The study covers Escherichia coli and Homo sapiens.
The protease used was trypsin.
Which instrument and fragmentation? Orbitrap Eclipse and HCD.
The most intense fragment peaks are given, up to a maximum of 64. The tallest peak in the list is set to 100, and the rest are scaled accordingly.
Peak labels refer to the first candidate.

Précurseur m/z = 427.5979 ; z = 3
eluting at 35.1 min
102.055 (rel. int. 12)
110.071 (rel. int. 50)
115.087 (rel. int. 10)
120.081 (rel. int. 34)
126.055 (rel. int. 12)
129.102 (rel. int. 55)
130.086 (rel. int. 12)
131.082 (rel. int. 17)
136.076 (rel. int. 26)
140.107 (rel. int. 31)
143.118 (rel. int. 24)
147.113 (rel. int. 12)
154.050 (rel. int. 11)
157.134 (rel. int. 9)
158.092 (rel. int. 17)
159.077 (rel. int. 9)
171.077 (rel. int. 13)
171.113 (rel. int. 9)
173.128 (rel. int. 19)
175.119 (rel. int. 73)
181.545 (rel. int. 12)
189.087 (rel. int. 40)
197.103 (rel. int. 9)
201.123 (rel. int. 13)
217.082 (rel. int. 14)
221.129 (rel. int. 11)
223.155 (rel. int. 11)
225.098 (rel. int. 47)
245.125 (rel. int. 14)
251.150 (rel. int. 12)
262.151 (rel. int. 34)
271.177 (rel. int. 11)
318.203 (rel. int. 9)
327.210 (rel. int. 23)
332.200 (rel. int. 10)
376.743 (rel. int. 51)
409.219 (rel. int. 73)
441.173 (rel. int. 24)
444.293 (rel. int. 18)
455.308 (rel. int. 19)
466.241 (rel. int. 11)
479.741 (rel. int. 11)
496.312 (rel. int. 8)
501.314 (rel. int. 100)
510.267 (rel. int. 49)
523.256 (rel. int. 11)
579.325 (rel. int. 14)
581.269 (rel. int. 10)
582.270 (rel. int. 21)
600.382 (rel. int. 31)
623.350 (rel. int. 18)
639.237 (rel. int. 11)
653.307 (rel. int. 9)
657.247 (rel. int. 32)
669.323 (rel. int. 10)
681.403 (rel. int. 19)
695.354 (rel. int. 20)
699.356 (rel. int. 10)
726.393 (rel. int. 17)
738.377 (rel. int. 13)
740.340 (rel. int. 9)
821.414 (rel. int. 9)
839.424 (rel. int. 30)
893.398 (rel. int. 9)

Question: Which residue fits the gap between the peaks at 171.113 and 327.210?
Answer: The spacing of 156.097 matches arginine (R), whose residue mass is 156.101.

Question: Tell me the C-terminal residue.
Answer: Residue: arginine (R).

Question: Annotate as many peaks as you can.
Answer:
102.055 imm(E)
143.118 a2
158.092 y1-NH3
171.113 b2
175.119 y1
271.177 y2-NH3
327.210 b3
332.200 b6-H2O^2
444.293 y4
455.308 b4
501.314 y5
600.382 y6
681.403 b6

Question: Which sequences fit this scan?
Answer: GLRKPEVGGVIR
ID confidence: almost certain, 99%
Lower-ranked matches: nothing close
Probably mixed in: SESHTDLTFSR, 3+, precursor 427.20. Ions: b2 217.082, y2 262.151, y3 409.219, b4 441.173, y4 510.267, y5 623.350, b6 657.247, y6 738.377, y7 839.424